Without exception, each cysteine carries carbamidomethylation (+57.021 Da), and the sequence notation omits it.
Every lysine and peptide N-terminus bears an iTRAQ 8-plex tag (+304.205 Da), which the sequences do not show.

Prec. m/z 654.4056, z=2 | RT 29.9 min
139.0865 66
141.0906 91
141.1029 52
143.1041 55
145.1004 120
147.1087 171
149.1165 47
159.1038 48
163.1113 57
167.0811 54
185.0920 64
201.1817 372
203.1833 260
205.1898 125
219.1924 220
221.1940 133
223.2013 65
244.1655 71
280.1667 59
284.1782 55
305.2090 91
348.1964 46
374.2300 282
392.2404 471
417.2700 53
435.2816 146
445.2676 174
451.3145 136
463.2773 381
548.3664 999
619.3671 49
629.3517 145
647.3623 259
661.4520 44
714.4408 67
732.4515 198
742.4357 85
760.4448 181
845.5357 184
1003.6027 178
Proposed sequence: SAPSIPK
Match probability: 0.50
Also possible: SAPSLPK - 0.50
What each peak is (first sequence):
  167.0811 PS-H2O internal
  185.0920 PS internal
  305.2090 whole tag
  392.2404 b1
  435.2816 a2
  445.2676 b2-H2O
  451.3145 y1
  463.2773 b2
  548.3664 y2
  619.3671 a4
  629.3517 b4-H2O
  647.3623 b4
  661.4520 y3
  732.4515 a5
  742.4357 b5-H2O
  760.4448 b5
  845.5357 y5

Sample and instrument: Source species: Capra hircus. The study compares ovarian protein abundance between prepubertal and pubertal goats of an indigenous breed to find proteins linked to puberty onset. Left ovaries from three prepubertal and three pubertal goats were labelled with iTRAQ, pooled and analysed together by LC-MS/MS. Conditions of this sample: strain: Anhui white goat; material: ovary; itraq mix: prepubertal and pubertal ovaries. enzyme=trypsin. MS used: Q Exactive HF.